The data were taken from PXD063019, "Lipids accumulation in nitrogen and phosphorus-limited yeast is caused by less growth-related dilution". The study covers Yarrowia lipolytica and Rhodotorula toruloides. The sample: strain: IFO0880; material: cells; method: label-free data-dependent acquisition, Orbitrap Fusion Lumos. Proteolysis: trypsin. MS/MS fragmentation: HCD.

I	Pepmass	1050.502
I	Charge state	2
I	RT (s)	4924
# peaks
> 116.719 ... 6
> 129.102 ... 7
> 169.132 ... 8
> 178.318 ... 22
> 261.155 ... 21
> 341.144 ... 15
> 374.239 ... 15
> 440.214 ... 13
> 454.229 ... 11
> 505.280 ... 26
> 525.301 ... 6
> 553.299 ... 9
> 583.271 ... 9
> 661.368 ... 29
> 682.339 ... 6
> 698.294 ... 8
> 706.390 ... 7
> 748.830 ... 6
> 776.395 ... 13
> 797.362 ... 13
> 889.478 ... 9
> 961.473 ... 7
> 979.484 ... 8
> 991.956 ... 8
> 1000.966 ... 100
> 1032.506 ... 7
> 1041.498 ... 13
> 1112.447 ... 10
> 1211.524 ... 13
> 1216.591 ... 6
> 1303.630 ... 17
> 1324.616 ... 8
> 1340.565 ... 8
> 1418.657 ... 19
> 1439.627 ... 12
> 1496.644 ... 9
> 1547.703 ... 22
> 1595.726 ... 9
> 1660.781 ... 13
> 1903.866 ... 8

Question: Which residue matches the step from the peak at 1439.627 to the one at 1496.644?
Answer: Observed difference: 57.017. Matching residue: glycine (G). Residue mass: 57.021.

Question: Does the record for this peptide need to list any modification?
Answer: Yes - N-ethylmaleimide on C10.

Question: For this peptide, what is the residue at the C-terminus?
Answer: Lysine (K).

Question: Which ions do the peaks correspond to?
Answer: 129.10 is y1-H2O | 169.13 is a2 | 261.16 is y2 | 341.14 is internal PGGE | 374.24 is y3 | 440.21 is b5 | 454.23 is internal PGGEI | 505.28 is y4 | 525.30 is a6 | 553.30 is b6 | 583.27 is internal PGGEIE | 661.37 is y6 | 682.34 is b7 | 776.40 is y7 | 797.36 is b8 | 889.48 is y8 | 991.96 is y18-H2O 2+ | 1000.97 is y18 2+ | 1041.50 is precursor-H2O 2+ | 1112.45 is b10 | 1211.52 is b11 | 1216.59 is y10 | 1303.63 is y11 | 1324.62 is b12 | 1418.66 is y12 | 1439.63 is b13 | 1496.64 is b14 | 1547.70 is y13 | 1595.73 is b15 | 1660.78 is y14 | 1903.87 is y17

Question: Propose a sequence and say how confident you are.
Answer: VPGGEIEDSC[+125.0477]VLDGVMLNK, 99%

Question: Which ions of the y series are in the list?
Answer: y2, y3, y4, y6, y7, y8, y10, y11, y12, y13, y14, y17 and y18.